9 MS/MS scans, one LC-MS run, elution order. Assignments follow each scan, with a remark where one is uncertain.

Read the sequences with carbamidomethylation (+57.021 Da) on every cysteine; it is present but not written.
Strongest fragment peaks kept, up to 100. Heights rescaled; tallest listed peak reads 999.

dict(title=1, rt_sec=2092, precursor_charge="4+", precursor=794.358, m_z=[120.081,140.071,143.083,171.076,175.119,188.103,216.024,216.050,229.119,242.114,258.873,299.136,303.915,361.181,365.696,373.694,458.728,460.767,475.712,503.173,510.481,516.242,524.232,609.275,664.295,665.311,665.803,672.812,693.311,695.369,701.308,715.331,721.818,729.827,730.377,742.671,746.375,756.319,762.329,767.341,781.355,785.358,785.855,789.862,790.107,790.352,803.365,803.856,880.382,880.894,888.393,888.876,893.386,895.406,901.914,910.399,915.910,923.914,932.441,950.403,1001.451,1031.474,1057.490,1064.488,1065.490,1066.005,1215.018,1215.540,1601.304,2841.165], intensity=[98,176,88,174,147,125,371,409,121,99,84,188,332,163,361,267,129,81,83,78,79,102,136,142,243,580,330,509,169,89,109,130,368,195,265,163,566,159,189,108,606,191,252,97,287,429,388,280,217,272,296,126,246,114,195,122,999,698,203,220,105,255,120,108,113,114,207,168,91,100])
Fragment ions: 175.119 -> y1+ +R | 361.181 -> y3+ +GE | 730.377 -> y7+ | 365.696 -> y7++ | 458.728 -> y9++ +GE | 785.358 -> y16++ | 1064.488 -> y22++ | 756.319 -> b8+ | 893.386 -> b9+ +H | 950.403 -> b10+ +G | 475.712 -> b10++ | 524.232 -> b11++ +P | 609.275 -> b13++ +P[Oxidation]G | 665.803 -> b14++ +P[Oxidation] | 701.308 -> b15++ +A | 729.827 -> b16++ +G | 803.365 -> b17++ +F | 888.393 -> b19++ +P[Oxidation]G | 923.914 -> b20++ +A | 789.862 -> parent-H2O++++ | 790.107 -> parent-NH3++++ | 242.114 -> internal GP[Oxidation]A | 299.136 -> internal P[Oxidation]GQ | 120.081 -> F immonium | 785.855 -> y16++ 13C | 790.352 -> parent-NH3++++ 13C
Shortlist:
1. GGP[Oxidation]GERGEHGPP[Oxidation]GP[Oxidation]AGFP[Oxidation]GAP[Oxidation]GQNGEP[Oxidation]GAKGER 35%

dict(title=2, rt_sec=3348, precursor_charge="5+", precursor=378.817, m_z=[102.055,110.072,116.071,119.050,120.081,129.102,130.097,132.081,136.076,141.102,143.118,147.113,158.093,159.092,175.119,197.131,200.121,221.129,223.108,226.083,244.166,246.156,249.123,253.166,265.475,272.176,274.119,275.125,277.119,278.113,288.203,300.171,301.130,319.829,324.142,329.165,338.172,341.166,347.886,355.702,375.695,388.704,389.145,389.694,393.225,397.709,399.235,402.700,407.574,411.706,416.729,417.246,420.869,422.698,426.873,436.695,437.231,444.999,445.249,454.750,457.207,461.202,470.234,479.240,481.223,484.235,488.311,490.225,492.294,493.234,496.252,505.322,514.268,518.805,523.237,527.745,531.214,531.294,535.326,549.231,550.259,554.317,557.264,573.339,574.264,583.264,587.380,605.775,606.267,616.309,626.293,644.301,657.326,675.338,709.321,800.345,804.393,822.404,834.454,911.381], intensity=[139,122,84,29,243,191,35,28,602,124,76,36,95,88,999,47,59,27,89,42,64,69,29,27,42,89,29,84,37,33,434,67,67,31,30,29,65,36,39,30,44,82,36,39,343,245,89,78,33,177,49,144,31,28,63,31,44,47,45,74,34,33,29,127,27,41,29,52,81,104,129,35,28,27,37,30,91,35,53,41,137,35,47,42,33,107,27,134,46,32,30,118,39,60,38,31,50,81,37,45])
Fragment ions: 175.119 -> y1+ +R | 288.203 -> y2+ +I | 573.339 -> y5+ +GDI | 355.702 -> y6++ +H | 454.750 -> y8++ +PT | 518.805 -> y9++ +K | 554.317 -> y10++ +A | 407.574 -> y11+++ +L | 557.264 -> b5+ | 158.093 -> y1-NH3+ | 397.709 -> y7-NH3++ | 253.166 -> b2-NH3+ | 110.072 -> H immonium
Shortlist:
1. LRDN[Deamidated]GLLAKPTHGDIIR 90%
Share of listed intensity explained: 26% | Cleavages seen: 9 of 16 | Taxon: Mus musculus

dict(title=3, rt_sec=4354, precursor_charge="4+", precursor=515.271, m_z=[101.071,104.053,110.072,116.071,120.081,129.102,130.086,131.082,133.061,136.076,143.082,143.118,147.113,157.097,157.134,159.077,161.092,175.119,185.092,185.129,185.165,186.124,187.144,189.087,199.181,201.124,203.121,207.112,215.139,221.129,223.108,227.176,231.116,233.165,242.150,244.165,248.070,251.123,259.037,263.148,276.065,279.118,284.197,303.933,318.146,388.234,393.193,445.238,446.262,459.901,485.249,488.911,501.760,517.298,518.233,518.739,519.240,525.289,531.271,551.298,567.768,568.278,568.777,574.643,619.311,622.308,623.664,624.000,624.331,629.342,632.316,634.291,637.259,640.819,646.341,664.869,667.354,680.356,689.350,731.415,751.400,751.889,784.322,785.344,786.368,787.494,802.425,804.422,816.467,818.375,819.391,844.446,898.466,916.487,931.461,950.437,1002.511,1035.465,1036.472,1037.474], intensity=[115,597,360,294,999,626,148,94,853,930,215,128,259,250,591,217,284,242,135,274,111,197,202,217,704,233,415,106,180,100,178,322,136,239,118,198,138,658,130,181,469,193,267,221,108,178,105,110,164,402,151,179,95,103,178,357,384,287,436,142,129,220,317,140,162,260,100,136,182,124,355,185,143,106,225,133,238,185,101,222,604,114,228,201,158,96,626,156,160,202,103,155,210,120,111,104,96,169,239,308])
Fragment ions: 175.119 -> y1+ +R | 388.234 -> y3+ +VN | 525.289 -> y4+ +H | 263.148 -> y4++ | 844.446 -> y7+ +GYV | 1002.511 -> y9+ +SA | 501.760 -> y9++ | 551.298 -> y10++ +V | 574.643 -> y15+++ | 623.664 -> y16+++ +F | 189.087 -> b2+ +ST | 898.466 -> y8-NH3+ | 667.354 -> y12-H2O++ | 318.146 -> b3-H2O+ | 161.092 -> a2+ | 101.071 -> Q immonium | 110.072 -> H immonium | 120.081 -> F immonium | 136.076 -> Y immonium | 624.000 -> y16+++ 13C | 624.331 -> y16+++ 13C2
Shortlist:
1. STFIQEHLVSAGYVHVNR at M+1 85%
Share of listed intensity explained: 22% | Cleavages seen: 8 of 17 | Taxon: Mus musculus

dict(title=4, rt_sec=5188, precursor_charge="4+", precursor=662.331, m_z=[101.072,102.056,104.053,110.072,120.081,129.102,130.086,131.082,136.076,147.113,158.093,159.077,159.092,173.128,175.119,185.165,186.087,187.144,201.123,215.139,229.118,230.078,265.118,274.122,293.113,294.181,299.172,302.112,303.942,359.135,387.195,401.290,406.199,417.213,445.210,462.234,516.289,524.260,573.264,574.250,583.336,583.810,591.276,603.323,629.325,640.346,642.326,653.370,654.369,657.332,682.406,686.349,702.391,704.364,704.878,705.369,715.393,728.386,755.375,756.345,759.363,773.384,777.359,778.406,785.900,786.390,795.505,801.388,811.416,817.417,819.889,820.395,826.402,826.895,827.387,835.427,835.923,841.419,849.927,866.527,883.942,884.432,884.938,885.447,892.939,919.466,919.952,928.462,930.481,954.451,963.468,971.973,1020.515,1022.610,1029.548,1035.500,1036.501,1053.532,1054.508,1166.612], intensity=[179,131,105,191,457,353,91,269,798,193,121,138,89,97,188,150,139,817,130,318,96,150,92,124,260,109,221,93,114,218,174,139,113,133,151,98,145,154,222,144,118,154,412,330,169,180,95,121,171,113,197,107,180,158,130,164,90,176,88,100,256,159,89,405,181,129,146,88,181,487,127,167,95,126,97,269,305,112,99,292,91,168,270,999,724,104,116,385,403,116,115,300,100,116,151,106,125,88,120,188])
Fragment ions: 147.113 -> y1+ +K | 715.393 -> y6+ | 930.481 -> y8+ +SQ | 1029.548 -> y9+ +V | 1166.612 -> y10+ +H | 583.810 -> y10++ | 640.346 -> y11++ +L | 704.878 -> y12++ +E | 778.406 -> y13++ +F | 835.923 -> y14++ +N[Deamidated] | 892.939 -> y15++ +N | 928.462 -> y16++ +A | 971.973 -> y17++ +S | 186.087 -> b2+ +QG | 299.172 -> b3+ +L | 462.234 -> b4+ +Y | 591.276 -> b5+ +E | 704.364 -> b6+ +L | 129.102 -> y1-H2O+ | 130.086 -> y1-NH3+ | 883.942 -> y15-H2O++ | 884.432 -> y15-NH3++ | 919.466 -> y16-H2O++ | 919.952 -> y16-NH3++ | 963.468 -> y17-NH3++ | 445.210 -> b4-NH3+ | 573.264 -> b5-H2O+ | 574.250 -> b5-NH3+ | 686.349 -> b6-H2O+ | 773.384 -> b7-H2O+ | 101.072 -> a1+ | 158.093 -> a2+ | 406.199 -> internal LYE | 102.056 -> E immonium | 110.072 -> H immonium | 120.081 -> F immonium | 136.076 -> Y immonium | 884.938 -> y15-NH3++ 13C
Shortlist:
1. QGLYELSANN[Deamidated]FELHVSQGNHFIK 50%
2. QGLYELSAN[Deamidated]NFELHVSQGNHFIK 50%
Taxon: Mus musculus

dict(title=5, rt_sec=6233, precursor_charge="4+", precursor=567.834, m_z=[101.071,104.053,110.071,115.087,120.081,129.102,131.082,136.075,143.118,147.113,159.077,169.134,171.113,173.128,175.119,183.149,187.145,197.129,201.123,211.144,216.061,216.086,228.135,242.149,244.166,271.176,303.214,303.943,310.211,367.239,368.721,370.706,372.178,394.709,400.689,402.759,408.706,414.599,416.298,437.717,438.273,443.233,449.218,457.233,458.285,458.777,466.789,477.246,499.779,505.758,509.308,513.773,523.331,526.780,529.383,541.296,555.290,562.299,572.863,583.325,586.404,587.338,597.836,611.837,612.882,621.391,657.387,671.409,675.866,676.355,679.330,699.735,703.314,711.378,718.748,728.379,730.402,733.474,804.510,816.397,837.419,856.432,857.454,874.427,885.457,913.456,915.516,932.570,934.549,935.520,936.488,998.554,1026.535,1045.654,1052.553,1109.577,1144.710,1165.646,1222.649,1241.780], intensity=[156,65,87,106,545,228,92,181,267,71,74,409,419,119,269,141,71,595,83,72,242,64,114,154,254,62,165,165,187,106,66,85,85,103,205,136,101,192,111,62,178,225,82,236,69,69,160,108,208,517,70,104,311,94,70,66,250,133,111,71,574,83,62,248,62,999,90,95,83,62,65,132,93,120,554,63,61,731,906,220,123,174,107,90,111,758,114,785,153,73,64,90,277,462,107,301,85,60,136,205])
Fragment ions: 175.119 -> y1+ +R | 303.214 -> y2+ +K | 416.298 -> y3+ +L | 529.383 -> y4+ +I | 586.404 -> y5+ +G | 733.474 -> y6+ +F | 367.239 -> y6++ | 804.510 -> y7+ +A | 402.759 -> y7++ | 932.570 -> y8+ +Q | 466.789 -> y8++ | 1045.654 -> y9+ +I | 523.331 -> y9++ | 1144.710 -> y10+ +V | 572.863 -> y10++ | 1241.780 -> y11+ +P | 621.391 -> y11++ | 414.599 -> y11+++ | 934.549 -> y16++ | 699.735 -> y19+++ +GAT | 718.748 -> y20+++ +G | 171.113 -> b2+ +IG | 228.135 -> b3+ +G | 816.397 -> b8+ | 408.706 -> b8++ | 913.456 -> b9+ +P | 457.233 -> b9++ | 1026.535 -> b10+ +I | 513.773 -> b10++ | 562.299 -> b11++ +P | 1222.649 -> b12+ +V | 611.837 -> b12++ | 612.882 -> y11-NH3++ | 143.118 -> a2+ | 885.457 -> a9+ | 169.134 -> internal PV-CO | 183.149 -> internal PI-CO | 197.129 -> internal PV | 211.144 -> internal PI | 242.149 -> internal IQ | 310.211 -> internal IPV | 438.273 -> internal PVIQ | 509.308 -> internal PVIQA | 101.071 -> Q immonium | 104.053 -> M immonium | 120.081 -> F immonium
Shortlist:
1. IGGATERMPIPVIQAFGILKR at M+1 99%
Share of listed intensity explained: 67% | Cleavages seen: 17 of 20 | Taxon: Mus musculus

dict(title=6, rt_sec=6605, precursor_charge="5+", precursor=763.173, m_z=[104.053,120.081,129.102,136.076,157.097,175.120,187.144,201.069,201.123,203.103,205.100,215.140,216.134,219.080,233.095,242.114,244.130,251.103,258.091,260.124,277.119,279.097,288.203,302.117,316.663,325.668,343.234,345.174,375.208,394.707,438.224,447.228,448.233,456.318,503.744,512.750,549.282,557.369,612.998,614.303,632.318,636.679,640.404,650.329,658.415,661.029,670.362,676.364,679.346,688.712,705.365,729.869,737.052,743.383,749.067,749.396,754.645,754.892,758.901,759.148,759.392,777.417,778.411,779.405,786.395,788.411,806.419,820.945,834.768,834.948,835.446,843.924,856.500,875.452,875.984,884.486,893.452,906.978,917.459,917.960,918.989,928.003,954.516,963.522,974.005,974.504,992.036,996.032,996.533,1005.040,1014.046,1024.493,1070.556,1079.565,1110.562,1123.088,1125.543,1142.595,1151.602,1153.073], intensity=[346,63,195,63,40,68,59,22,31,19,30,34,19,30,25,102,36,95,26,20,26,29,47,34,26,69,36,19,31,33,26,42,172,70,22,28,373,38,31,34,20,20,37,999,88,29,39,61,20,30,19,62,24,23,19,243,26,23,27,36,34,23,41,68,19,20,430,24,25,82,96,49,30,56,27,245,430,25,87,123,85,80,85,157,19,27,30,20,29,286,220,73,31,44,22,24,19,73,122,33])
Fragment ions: 679.346 -> y11++ | 729.869 -> y12++ +T | 779.405 -> y13++ +V | 843.924 -> y14++ +E | 917.459 -> y15++ +F | 974.005 -> y16++ +I | 279.097 -> b2+ +DY | 129.102 -> y1-H2O+ | 251.103 -> a2+ | 120.081 -> F immonium | 136.076 -> Y immonium | 917.960 -> y15++ 13C | 974.504 -> y16++ 13C
Shortlist:
1. DYTGLFFCHPLSAPGSLIFEVTDDDQQSLRRPK at M+2 60%

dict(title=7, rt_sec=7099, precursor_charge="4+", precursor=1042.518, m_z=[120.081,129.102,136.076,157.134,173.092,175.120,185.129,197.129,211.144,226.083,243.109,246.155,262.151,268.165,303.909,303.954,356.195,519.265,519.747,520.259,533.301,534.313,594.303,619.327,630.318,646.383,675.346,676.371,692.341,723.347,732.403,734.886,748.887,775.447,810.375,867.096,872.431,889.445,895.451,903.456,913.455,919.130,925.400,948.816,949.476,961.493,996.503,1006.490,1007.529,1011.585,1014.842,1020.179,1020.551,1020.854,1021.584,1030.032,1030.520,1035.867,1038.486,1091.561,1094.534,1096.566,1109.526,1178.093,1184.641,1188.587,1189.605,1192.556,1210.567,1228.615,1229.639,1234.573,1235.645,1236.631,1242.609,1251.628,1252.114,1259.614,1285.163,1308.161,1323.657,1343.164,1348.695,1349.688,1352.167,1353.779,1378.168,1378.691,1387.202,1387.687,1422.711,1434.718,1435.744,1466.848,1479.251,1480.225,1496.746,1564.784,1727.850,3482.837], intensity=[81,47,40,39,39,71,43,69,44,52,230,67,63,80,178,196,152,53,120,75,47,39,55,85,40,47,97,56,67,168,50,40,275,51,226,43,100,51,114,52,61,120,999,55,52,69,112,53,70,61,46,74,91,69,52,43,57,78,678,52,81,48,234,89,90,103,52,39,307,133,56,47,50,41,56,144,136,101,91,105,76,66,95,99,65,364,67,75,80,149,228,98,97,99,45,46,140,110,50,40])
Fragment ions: 175.120 -> y1+ +R | 246.155 -> y2+ +A | 594.303 -> y5+ +SNF | 723.347 -> y6+ +E | 810.375 -> y7+ +S | 925.400 -> y8+ +N[Deamidated] | 1038.486 -> y9+ +L | 519.747 -> y9++ | 1109.526 -> y10+ +A | 1210.567 -> y11+ +T | 1323.657 -> y12+ +I | 1006.490 -> y19++ | 676.371 -> b7+ | 775.447 -> b8+ +V | 1007.529 -> b10+ +TM | 1235.645 -> b12+ +LD | 1349.688 -> b13+ +N | 675.346 -> b13++ | 1496.746 -> b14+ +F | 748.887 -> b14++ | 961.493 -> b18++ | 1030.032 -> b19++ +H | 1251.628 -> b23++ | 1308.161 -> b24++ +L | 872.431 -> b24+++ | 1387.202 -> b26++ +SA | 1422.711 -> b27++ +A | 948.816 -> b27+++ | 1479.251 -> b28++ +I | 1020.179 -> b29+++ +T | 1192.556 -> y11-H2O+ | 1228.615 -> y23-NH3++ | 1242.609 -> b23-H2O++ | 1343.164 -> b25-NH3++ | 1378.168 -> b26-H2O++ | 1378.691 -> b26-NH3++ | 157.134 -> internal AL-CO | 173.092 -> internal TA | 185.129 -> internal AL | 211.144 -> internal LP | 120.081 -> F immonium
Shortlist:
1. AALPSHVVTMLDNFPTNLHPMSQLSAAITALN[Deamidated]SESNFAR 99%
Share of listed intensity explained: 53% | Cleavages seen: 22 of 38 | Taxon: Mus musculus

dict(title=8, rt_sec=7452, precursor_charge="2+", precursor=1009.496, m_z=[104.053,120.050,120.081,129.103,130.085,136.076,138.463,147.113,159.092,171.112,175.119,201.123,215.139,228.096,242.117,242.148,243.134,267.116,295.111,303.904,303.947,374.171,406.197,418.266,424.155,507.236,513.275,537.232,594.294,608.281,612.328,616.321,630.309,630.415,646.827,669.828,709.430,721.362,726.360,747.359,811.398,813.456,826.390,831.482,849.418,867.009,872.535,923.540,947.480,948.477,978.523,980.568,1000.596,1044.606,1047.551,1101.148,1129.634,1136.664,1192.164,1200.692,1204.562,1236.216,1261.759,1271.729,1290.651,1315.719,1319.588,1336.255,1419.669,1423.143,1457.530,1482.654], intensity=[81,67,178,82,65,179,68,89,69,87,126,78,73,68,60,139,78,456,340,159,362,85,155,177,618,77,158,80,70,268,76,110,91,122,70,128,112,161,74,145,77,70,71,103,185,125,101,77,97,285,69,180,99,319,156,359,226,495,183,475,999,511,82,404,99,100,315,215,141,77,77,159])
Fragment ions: 175.119 -> y1+ +R | 507.236 -> y3+ +W[Dioxidation]N | 608.281 -> y4+ +T | 721.362 -> y5+ +I | 849.418 -> y6+ +Q | 948.477 -> y7+ +V | 1047.551 -> y8+ +V | 1290.651 -> y10+ +NE | 1419.669 -> y11+ +E | 171.112 -> b2+ +GL | 242.148 -> b3+ +A | 159.092 -> W immonium
Shortlist:
1. GLAEDIENEVVQITW[Dioxidation]NR 40%

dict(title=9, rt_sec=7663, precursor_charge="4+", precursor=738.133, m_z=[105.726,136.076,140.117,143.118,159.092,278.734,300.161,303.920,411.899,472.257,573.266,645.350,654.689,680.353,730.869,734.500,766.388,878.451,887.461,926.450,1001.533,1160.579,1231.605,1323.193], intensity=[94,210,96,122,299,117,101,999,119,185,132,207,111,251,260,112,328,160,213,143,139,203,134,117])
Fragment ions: 472.257 -> y4+ | 1160.579 -> y9+ | 1231.605 -> y10+ +A | 680.353 -> y12++ +GA | 730.869 -> y13++ +T | 766.388 -> y14++ +A | 887.461 -> y16++ +EL | 300.161 -> b3+ +ADI | 573.266 -> b5+ +WS | 878.451 -> y16-H2O++ | 136.076 -> Y immonium | 159.092 -> W immonium
Shortlist:
1. ADIWSFGITAIELATGAAPYHKYPPMK at M+1 90%
Share of listed intensity explained: 51% | Cleavages seen: 9 of 26

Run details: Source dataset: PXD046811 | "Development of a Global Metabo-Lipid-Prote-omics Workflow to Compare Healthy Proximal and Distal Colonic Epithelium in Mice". Sample species: Mus musculus. Digestion: trypsin. Acquisition details: instrument Q Exactive HF-X, fragmentation HCD.